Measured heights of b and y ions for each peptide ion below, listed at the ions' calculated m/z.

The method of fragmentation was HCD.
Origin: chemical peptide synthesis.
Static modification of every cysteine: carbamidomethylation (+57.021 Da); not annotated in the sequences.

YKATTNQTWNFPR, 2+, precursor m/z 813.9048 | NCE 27
(1335.644,999) <y11>
(292.166,432) <b2>
(1264.607,405) <y10>
(1163.559,324) <y9>
(732.373,297) <y12^2>
(1062.512,297) <y8>
(820.410,243) <y6>
(272.172,216) <y2>
(363.203,216) <b3>
(948.469,189) <y7>
(419.240,135) <y3>
(719.362,135) <y5>
(533.283,108) <y4>
(1355.638,108) <b11>
(464.250,67) <b4>
(807.400,67) <b7>
(175.119,54) <y1>
(565.298,54) <b5>
(908.447,54) <b8>
(1208.569,54) <b10>
(679.341,40) <b6>
(1094.526,40) <b9>

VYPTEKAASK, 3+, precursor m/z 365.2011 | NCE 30
(416.232,999) <y8^2>
(734.404,609) <y7>
(147.113,300) <y1>
(633.357,240) <y6>
(376.219,210) <y4>
(504.314,170) <y5>
(367.706,120) <y7^2>
(234.145,110) <y2>
(263.139,110) <b2>
(497.764,110) <y9^2>
(305.182,100) <y3>
(831.457,70) <y8>

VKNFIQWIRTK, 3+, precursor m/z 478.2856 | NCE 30
(703.425,999) <y5>
(517.346,579) <y4>
(546.322,569) <y8^2>
(667.391,380) <y10^2>
(831.484,360) <y6>
(404.262,290) <y3>
(602.366,290) <b5>
(489.282,210) <b4>
(730.425,150) <b6>
(352.216,130) <y5^2>
(147.113,120) <y1>
(342.214,120) <b3>
(416.245,120) <y6^2>
(259.176,100) <y4^2>
(944.568,70) <y7>
(472.787,60) <y7^2>
(1091.636,60) <y8>
(248.160,50) <y2>
(228.171,30) <b2>
(593.348,30) <b9^2>
(916.504,30) <b7>
(301.687,20) <b5^2>
(365.716,20) <b6^2>

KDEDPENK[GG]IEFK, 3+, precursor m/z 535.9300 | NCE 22
(559.796,999) <y8^2>
(488.199,549) <b4>
(294.181,150) <y2>
(535.741,130) <b8^2>
(423.224,80) <y3>
(446.748,80) <y6^2>
(656.804,80) <b10^2>
(892.489,80) <y6>
(714.294,70) <b6>
(739.344,50) <y11^2>
(147.113,40) <y1>
(585.251,40) <b5>
(730.339,40) <b11^2>
(778.446,40) <y5>
(389.727,30) <y5^2>
(592.283,30) <b9^2>
(357.651,20) <b6^2>
(828.337,20) <b7>
(373.172,10) <b3>
(617.309,10) <y9^2>

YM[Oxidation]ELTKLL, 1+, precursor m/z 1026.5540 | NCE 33
(440.149,999) <b3>
(311.106,669) <b2>
(373.281,240) <y3>
(553.233,230) <b4>
(895.459,150) <b7>
(474.329,140) <y4>
(654.280,110) <b5>
(587.413,60) <y5>

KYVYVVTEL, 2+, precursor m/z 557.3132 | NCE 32
(653.366,999) <b5>
(132.102,619) <y1>
(752.434,440) <b6>
(554.297,300) <b4>
(391.234,220) <b3>
(853.482,180) <b7>
(982.524,170) <b8>
(261.145,120) <y2>
(292.166,70) <b2>
(427.245,30) <b7^2>

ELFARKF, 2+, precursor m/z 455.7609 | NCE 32
(668.388,999) <y5>
(521.319,560) <y4>
(166.086,414) <y1>
(334.698,244) <y5^2>
(373.221,122) <b6^2>
(450.282,122) <y3>
(243.134,97) <b2>
(745.436,97) <b6>
(294.181,73) <y2>
(781.472,73) <y6>
(391.240,24) <y6^2>

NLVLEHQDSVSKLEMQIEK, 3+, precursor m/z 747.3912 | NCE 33
(228.134,999) <b2>
(957.485,789) <y16^2>
(327.203,649) <b3>
(836.422,619) <y14^2>
(1007.020,579) <y17^2>
(890.465,539) <y7>
(777.381,360) <y6>
(1105.592,320) <y9>
(900.943,310) <y15^2>
(648.339,280) <y5>
(147.113,270) <y1>
(276.155,240) <y2>
(389.239,220) <y3>
(949.474,170) <b8>
(1036.506,130) <b9>
(517.298,120) <y4>
(646.350,120) <y11^2>
(767.893,120) <y13^2>
(1406.720,120) <y12>
(1291.693,110) <y11>
(553.300,100) <y9^2>
(862.438,100) <b15^2>
(1204.661,90) <y10>
(834.447,70) <b7>
(1534.778,70) <y13>
(706.388,60) <b6>
(509.784,40) <y8^2>
(1135.574,40) <b10>
(1222.606,40) <b11>
(440.287,30) <b4>
(703.863,30) <y12^2>

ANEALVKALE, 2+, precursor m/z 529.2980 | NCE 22
(559.345,999) <y5>
(672.429,999) <y6>
(743.466,879) <y7>
(148.060,799) <y1>
(186.087,679) <b2>
(872.509,679) <y8>
(315.130,629) <b3>
(910.536,609) <b9>
(460.277,589) <y4>
(386.167,410) <b4>
(797.452,370) <b8>
(499.251,340) <b5>
(261.145,280) <y2>
(598.320,240) <b6>
(455.771,150) <b9^2>
(493.779,130) <y9^2>
(436.758,80) <y8^2>
(332.182,70) <y3>
(399.229,70) <b8^2>
(726.414,50) <b7>

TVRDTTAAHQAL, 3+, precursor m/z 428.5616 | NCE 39
(816.421,999) <b8>
(132.102,849) <y1>
(472.251,569) <b4>
(573.299,440) <b5>
(745.384,270) <b7>
(468.257,260) <y4>
(201.123,210) <b2>
(357.224,210) <b3>
(477.244,180) <b9^2>
(674.347,170) <b6>
(953.480,150) <b9>
(203.139,130) <y2>
(539.294,120) <y5>
(541.273,120) <b10^2>
(610.331,120) <y6>
(331.198,110) <y3>
(305.669,80) <y6^2>
(236.629,70) <b4^2>
(373.196,70) <b7^2>
(464.230,30) <y9^2>
(542.281,30) <y10^2>
(179.116,10) <b3^2>
(287.153,10) <b5^2>

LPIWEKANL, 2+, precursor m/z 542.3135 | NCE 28
(485.771,999) <y8^2>
(760.399,569) <y6>
(211.144,370) <b2>
(873.483,260) <y7>
(574.320,150) <y5>
(970.536,110) <y8>
(445.277,100) <y4>
(132.102,80) <y1>
(324.228,70) <b3>
(437.245,50) <y7^2>
(476.766,50) <b8^2>
(246.145,30) <y2>
(639.350,30) <b5>
(952.525,30) <b8>
(510.307,20) <b4>
(159.095,10) <Imm-W>
(317.182,10) <y3>